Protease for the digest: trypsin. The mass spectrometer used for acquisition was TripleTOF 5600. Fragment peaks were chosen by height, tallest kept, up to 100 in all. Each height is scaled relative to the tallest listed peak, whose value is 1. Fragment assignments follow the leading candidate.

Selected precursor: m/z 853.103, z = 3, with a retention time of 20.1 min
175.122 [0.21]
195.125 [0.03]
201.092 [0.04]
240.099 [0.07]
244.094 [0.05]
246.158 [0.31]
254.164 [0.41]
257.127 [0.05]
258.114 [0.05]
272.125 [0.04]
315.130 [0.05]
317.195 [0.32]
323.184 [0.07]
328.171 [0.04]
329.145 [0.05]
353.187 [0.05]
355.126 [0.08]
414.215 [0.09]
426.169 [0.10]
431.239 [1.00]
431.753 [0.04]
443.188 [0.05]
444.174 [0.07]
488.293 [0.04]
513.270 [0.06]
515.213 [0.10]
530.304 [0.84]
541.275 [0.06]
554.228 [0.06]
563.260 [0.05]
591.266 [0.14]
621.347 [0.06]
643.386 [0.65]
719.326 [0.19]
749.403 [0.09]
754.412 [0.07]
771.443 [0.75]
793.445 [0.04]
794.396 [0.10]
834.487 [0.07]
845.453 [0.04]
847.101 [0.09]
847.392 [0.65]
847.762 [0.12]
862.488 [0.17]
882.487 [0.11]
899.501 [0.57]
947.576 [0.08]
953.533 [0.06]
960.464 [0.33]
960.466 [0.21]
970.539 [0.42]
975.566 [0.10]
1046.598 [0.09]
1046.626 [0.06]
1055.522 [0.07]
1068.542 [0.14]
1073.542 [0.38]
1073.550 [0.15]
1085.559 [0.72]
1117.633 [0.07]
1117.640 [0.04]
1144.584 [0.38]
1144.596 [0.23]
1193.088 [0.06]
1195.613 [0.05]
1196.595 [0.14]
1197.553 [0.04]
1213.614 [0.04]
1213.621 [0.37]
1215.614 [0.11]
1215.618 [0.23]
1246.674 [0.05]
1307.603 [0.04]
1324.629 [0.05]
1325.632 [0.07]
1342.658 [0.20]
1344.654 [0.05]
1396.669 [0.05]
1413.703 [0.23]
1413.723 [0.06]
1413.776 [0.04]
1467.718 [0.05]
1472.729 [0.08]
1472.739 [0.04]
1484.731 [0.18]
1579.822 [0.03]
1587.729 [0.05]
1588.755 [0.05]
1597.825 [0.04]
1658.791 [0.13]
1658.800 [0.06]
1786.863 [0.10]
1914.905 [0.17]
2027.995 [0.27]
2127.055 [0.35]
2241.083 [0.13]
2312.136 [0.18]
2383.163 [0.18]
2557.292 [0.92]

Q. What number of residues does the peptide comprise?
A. Peptide length = 23 residues.

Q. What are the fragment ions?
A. y1 at 175.12; int(QD) at 244.09; y2 at 246.16; b2 at 254.16; int(AAE) at 272.13; int(QDA) at 315.13; y3 at 317.20; b3-H3PO4 at 323.18; int(AEQ) at 329.15; y4-NH3 at 414.22; y4 at 431.24; b8-H3PO4++ at 431.75; int(QDAQ) at 443.19; int(AEQD) at 444.17; b9-H3PO4++ at 488.29; y5-NH3 at 513.27; y5 at 530.30; b5 at 591.27; b6-H3PO4 at 621.35; y6 at 643.39; b6 at 719.33; b7-H3PO4 at 749.40; y7-NH3 at 754.41; y7 at 771.44; b14++ at 794.40; precursor-H2O+++ at 847.10; b7 at 847.39; b8-H3PO4 at 862.49; y8-NH3 at 882.49; y8 at 899.50; y9-NH3 at 953.53; b8 at 960.47; y9 at 970.54; b9-H3PO4 at 975.57; b10-H3PO4 at 1046.60; b9-H2O at 1055.52; y10-NH3 at 1068.54; b9 at 1073.55; y10 at 1085.56; b11-H3PO4 at 1117.64; b10 at 1144.58; y11-H2O at 1195.61; y11-NH3 at 1196.60; y11 at 1213.62; b11 at 1215.62; b12-H3PO4 at 1246.67; y12-NH3 at 1325.63; y12 at 1342.66; b12 at 1344.65; y13-NH3 at 1396.67; y13 at 1413.70; y14-NH3 at 1467.72; b13 at 1472.73; y14 at 1484.73; y15-H2O at 1579.82; b14 at 1587.73; y15 at 1597.83; b15 at 1658.79; b16 at 1786.86; b17 at 1914.91; b18 at 2028.00; b19 at 2127.06; b20 at 2241.08; b21 at 2312.14; b22 at 2383.16; precursor at 2557.29

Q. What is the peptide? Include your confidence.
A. RPS[Phospho]GIQQLLAAEQDAQQIVNAAR [99%]

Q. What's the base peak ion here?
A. What appears at m/z 431.239 is y4, namely the last 4 residues (NAAR), charge 1+.

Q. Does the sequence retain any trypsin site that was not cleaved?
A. None present.

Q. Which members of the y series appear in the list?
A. y1, y2, y3, y4, y5, y6, y7, y8, y9, y10, y11, y12, y13, y14 and y15.

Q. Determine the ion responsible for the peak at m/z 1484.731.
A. The ion at m/z 1484.731 is y14, corresponding to the last 14 residues (AAEQDAQQIVNAAR), charge 1+.